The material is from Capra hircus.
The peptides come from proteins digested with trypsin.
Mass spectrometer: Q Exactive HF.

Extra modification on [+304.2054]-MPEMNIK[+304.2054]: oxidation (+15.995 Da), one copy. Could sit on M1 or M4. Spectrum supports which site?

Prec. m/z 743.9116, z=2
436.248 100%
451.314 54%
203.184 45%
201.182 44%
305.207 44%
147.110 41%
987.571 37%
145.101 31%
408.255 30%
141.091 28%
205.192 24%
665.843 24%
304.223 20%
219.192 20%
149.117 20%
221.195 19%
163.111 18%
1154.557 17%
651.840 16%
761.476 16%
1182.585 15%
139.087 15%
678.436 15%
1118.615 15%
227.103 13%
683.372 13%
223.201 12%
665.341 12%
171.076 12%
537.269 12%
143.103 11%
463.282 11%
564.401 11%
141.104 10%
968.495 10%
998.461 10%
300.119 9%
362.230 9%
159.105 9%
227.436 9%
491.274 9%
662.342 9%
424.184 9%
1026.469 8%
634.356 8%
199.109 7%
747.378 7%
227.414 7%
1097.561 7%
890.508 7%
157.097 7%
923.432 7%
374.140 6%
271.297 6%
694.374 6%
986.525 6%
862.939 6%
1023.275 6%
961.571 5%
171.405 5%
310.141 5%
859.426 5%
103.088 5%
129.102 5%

There is a fit between b1 at 436.248 and b3 at 662.342 and M4, and none between b1 at 436.248 and b3 at 662.342 and M1. Answer: M4 ([+304.2054]-MPEM[+15.9949]NIK[+304.2054]).

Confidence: 95%
Assignments: 305.207 = tag ion, 408.255 = a1, 436.248 = b1, 451.314 = y1, 564.401 = y2, 634.356 = a3, 662.342 = b3, 678.436 = y3, 761.476 = y4-CH4SO, 859.426 = b5-CH4SO, 923.432 = b5, 987.571 = y6-CH4SO